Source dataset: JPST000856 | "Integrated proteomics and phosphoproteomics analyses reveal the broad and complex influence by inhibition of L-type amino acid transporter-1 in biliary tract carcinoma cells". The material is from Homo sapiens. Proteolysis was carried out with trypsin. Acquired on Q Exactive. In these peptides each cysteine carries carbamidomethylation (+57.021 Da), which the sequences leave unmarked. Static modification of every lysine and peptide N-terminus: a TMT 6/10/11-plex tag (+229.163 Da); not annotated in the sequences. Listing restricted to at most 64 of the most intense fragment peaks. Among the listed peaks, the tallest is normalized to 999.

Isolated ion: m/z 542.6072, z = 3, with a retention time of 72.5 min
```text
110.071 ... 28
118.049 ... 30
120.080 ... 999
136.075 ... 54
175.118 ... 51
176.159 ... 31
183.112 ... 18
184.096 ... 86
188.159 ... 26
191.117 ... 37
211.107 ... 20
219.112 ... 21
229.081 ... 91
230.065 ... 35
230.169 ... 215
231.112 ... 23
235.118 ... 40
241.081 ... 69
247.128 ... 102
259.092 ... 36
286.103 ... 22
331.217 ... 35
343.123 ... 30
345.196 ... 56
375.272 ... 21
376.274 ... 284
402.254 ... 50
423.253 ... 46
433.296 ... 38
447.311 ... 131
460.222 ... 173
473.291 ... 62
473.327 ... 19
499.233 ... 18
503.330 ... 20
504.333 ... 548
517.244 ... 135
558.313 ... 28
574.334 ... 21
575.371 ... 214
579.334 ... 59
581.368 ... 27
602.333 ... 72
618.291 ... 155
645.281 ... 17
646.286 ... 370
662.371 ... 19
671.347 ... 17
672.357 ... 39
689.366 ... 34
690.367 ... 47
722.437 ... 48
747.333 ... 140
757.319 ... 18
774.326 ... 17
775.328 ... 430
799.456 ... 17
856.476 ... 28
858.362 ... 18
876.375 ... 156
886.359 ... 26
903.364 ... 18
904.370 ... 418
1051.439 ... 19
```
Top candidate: DDGEEEFAGAK
Probability: 0.99
Next best: n/a
Formula: C64[13C]8H110N14[15N]2O26
Calculated monoisotopic mass: 1624.7986 Da
Error: +0.7 ppm
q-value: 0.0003
Source protein: Cell cycle and apoptosis regulator protein 2 (CCAR2, Q8N163)
Taxon: Homo sapiens
Neutral mass: 1624.800 Da
Residues the ladder does not order: none
Peaks accounted for:
376.274  y_1
447.311  y_2
504.333  y_3
575.371  y_4
722.437  y_5
345.196  b_1
460.222  b_2
517.244  b_3
646.286  b_4
775.328  b_5
904.370  b_6
1051.439  b_7
499.233  b_3-H2O
757.319  b_5-H2O
886.359  b_6-H2O
618.291  a_4
747.333  a_5
876.375  a_6
191.117  internal FA-CO
219.112  internal FA
241.081  internal EE-H2O
259.092  internal EE
120.080  imm. F
230.169  intact tag